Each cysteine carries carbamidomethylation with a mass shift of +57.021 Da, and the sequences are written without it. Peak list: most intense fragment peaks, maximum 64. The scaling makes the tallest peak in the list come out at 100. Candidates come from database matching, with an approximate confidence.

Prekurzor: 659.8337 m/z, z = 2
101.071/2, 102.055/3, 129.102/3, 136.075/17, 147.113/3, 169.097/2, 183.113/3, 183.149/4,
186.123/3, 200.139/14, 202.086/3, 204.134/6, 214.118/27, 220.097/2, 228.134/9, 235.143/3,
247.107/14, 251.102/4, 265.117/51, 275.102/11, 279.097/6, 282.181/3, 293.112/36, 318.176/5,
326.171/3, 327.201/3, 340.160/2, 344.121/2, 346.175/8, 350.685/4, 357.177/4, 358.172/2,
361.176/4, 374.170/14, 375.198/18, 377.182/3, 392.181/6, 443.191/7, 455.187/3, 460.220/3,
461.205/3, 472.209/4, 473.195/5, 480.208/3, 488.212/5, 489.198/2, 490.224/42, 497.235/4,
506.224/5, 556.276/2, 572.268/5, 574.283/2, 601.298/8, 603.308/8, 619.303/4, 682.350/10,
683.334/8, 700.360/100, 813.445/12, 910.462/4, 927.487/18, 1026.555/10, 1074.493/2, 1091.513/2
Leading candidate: EYVNLPIN[Deamidated]GNGK
Match probability: 99%
Competing matches: none close
Molecular formula: C58H91N15O20
Theoretical neutral mass: 1317.6565 Da
Mass error: -2.8 ppm
Backbone bonds with an ion: 10 of 11
Source protein: Glutathione S-transferase P (GSTP1, P09211)
Location: 198-209
Species: Homo sapiens
Residues whose order the peaks leave open: E1-Y2
Fragment assignments: 102.055 a1 | 129.102 y1-H2O | 136.075 Y immonium | 147.113 y1 | 186.123 y2-H2O | 200.139 NL-CO internal | 204.134 y2 | 214.118 VN internal | 228.134 NL internal | 265.117 a2 | 275.102 b2-H2O | 293.112 b2 | 318.176 y3 | 326.171 PIN[Deamidated] internal | 327.201 VNL internal | 344.121 N[Deamidated]GNG internal | 350.685 y7(2+) | 358.172 y4-NH3 | 374.170 b3-H2O | 375.198 y4 | 377.182 YVN internal | 392.181 b3 | 473.195 y5-NH3 | 488.212 b4-H2O | 489.198 b4-NH3 | 490.224 y5 | 497.235 PIN[Deamidated]GN internal | 506.224 b4 | 601.298 b5-H2O | 603.308 y6 | 619.303 b5 | 683.334 y7-NH3 | 700.360 y7 | 813.445 y8 | 910.462 y9-NH3 | 927.487 y9 | 1026.555 y10

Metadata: Sample species: Homo sapiens. The method of fragmentation was HCD.